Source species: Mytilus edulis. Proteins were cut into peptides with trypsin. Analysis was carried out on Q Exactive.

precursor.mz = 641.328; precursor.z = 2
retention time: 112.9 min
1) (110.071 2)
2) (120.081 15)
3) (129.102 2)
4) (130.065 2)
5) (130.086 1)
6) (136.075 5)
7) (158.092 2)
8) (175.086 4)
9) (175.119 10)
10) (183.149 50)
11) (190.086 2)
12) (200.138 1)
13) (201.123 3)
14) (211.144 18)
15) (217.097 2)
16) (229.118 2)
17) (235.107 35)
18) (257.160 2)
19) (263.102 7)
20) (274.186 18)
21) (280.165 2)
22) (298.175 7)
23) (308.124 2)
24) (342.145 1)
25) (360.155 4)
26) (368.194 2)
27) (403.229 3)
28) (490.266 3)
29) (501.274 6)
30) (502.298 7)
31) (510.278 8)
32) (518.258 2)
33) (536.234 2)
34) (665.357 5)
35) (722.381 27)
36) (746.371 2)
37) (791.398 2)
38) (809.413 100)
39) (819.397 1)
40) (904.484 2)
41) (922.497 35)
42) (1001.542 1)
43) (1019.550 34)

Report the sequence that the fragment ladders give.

The precursor, m/z 641.328 with charge state 2+, has neutral mass 1280.641 Da.

y series | from C-terminus | start H2O + H+ (19.018):
y1 175.119: +156.101 = R
y2 274.186: +99.067 = V
y3 403.229: +129.043 = E
y4 502.298: +99.069 = V
y5 665.357: +163.059 = Y
y6 722.381: +57.024 = G
y7 809.413: +87.032 = S
y8 922.497: +113.084 = L/I
y9 1019.550: +97.053 = P
MH+ exceeds the last y ion by 262.10, corresponding to a gap (could be D + F, or M + M, in either order)

The b-ion series, read from the N-terminus, with a start of 1.007 (one proton):
b2 263.102: +262.095 = a gap (could be D + F, or M + M, in either order)
b3 360.155: +97.053 = P

That gives (262.095 Da)PLSGYVEVR; these steps do not settle the rest. Mass does not tell L from I, so L stands for either.

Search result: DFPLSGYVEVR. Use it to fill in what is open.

DF weighs 262.095, for the gap of 262.095.
Its calculated mass is 1280.640 Da, and the precursor gives 1280.641.

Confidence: very high
Marked peaks:
- Imm-F, 120.081
- Imm-Y, 136.075
- y1-NH3, 158.092
- y1, 175.119
- internal PL-CO, 183.149
- internal LS, 201.123
- internal PL, 211.144
- internal VE, 229.118
- a2, 235.107
- y2-NH3, 257.160
- b2, 263.102
- y2, 274.186
- internal PLS-H2O, 280.165
- internal PLS, 298.175
- internal SGY, 308.124
- b3-H2O, 342.145
- b3, 360.155
- y3, 403.229
- y9-H2O²⁺, 501.274
- y4, 502.298
- y9²⁺, 510.278
- internal PLSGY, 518.258
- y5, 665.357
- y6, 722.381
- y7-H2O, 791.398
- y7, 809.413
- y8-H2O, 904.484
- y8, 922.497
- y9-H2O, 1001.542
- y9, 1019.550